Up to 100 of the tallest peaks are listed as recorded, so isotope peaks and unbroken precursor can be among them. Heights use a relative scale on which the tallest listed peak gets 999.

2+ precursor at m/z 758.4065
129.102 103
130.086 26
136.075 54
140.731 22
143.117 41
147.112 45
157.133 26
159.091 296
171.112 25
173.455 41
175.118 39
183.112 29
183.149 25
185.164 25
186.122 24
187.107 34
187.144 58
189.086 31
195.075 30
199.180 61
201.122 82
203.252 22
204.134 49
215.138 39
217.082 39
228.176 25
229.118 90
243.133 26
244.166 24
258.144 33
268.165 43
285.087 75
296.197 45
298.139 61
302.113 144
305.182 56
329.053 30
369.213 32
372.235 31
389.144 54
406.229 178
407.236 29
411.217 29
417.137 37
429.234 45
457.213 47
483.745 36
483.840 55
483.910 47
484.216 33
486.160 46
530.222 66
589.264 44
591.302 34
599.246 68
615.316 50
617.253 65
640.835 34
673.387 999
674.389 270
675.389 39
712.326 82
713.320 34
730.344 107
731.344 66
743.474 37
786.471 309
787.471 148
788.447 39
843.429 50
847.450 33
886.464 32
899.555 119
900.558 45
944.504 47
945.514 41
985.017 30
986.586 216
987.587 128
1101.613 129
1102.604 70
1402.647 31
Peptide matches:
#1 LDWDSLIPAVTTGK [0.99]
Modifications: none
Explained intensity: 72%
Bond coverage: 10 of 13
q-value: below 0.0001
Neutral mass: 1514.798 Da
Order not shown by the fragments: L1-D2, P8-V10
Labelled peaks: 673.387 -> y7; 786.471 -> y8; 159.091 -> Imm-W; 674.389 -> y7 iso1; 986.586 -> y10; 406.229 -> y4; 787.471 -> y8 iso1; 302.113 -> internal-DW; 1101.613 -> y11; 987.587 -> y10 iso1; 899.555 -> y9; 730.344 -> b6; 129.102 -> y1-H2O; 229.118 -> b2; 201.122 -> a2; 712.326 -> b6-H2O; 599.246 -> b5-H2O; 731.344 -> b6 iso1; 530.222 -> b4; 617.253 -> b5; 305.182 -> y3; 389.144 -> internal-WDS; 843.429 -> b7; 204.134 -> y2; 900.558 -> y9 iso1; 147.112 -> y1; 429.234 -> internal-DSLI; 589.264 -> a5; 268.165 -> internal-PAV; 143.117 -> internal-AV-CO; 675.389 -> y7 iso2; 417.137 -> internal-DWD; 187.107 -> y2-NH3; 369.213 -> internal-PAVT; 407.236 -> y4 iso1; 130.086 -> y1-NH3; 171.112 -> internal-AV; 186.122 -> y2-H2O

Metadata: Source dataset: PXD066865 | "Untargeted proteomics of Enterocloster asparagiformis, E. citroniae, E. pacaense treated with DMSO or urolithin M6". Sample conditions: material: cell lysate; treatment: vehicle (DMSO); time: 4 h. The sample was digested using trypsin. Spectrometer: Orbitrap Fusion.